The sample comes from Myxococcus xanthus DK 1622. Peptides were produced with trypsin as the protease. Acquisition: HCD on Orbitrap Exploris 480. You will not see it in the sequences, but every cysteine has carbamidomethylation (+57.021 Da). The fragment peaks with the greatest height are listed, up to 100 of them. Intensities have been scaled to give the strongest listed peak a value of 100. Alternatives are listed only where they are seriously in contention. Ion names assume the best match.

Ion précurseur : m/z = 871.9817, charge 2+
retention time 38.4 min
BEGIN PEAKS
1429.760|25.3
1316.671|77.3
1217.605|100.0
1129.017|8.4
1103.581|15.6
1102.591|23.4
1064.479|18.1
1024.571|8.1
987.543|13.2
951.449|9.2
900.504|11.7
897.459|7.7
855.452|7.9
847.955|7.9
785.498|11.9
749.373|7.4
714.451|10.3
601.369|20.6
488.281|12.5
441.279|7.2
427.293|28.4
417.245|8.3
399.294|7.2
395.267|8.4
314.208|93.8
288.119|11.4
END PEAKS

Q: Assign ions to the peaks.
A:
b3: 314.208
a4: 399.294
y3: 417.245
b4: 427.293
y4: 488.281
y5: 601.369
y6: 714.451
y7: 785.498
y8: 900.504
y9: 987.543
y10: 1102.591
y11: 1217.605
y12: 1316.671
y13: 1429.760

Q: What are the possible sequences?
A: SLLLVDDSDAILALER - 99%

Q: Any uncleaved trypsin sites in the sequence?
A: Zero missed sites.

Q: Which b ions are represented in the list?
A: b3 and b4.

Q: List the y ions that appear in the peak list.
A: y3, y4, y5, y6, y7, y8, y9, y10, y11, y12 and y13.